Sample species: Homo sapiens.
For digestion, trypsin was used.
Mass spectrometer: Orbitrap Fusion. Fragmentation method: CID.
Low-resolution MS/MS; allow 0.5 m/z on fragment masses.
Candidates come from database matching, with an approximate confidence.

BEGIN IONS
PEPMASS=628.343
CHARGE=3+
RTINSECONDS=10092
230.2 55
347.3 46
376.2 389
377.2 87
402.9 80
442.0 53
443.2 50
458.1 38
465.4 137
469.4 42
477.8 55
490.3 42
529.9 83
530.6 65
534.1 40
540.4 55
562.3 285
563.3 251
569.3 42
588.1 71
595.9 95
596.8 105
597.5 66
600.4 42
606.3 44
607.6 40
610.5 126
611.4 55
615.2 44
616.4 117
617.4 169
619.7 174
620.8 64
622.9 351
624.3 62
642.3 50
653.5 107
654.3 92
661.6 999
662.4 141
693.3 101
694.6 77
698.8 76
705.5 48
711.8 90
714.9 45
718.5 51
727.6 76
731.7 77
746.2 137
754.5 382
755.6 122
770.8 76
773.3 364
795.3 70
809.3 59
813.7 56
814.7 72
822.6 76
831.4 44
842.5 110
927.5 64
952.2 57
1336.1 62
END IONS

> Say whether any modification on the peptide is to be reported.
Yes, it has a TMT 6/10/11-plex tag on the N-terminus and a TMT 6/10/11-plex tag on K12.

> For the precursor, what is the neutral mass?
Computed: 1882.007 Da. Method: (m/z − 1.00728) × 3.

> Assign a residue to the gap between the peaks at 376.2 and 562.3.
The interval measures 186.1 and matches tryptophan (W), residue mass 186.1.

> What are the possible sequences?
[TMT6plex]-IDPSSLSFNMWK[TMT6plex]
ID confidence: 0.99

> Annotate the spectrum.
347.3 [y3++]; 376.2 [y1]; 377.2 [y1 iso1]; 458.1 [b2]; 465.4 [b7++]; 477.8 [y5++]; 529.9 [b8-H2O++]; 562.3 [y2]; 595.9 [b9++]; 624.3 [b4-H2O]; 642.3 [b4]; 661.6 [b10++]; 693.3 [y3]; 754.5 [b11++]; 770.8 [y11++]; 842.5 [b6]

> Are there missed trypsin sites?
None.

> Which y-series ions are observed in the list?
y1, y2, y3, y5 and y11.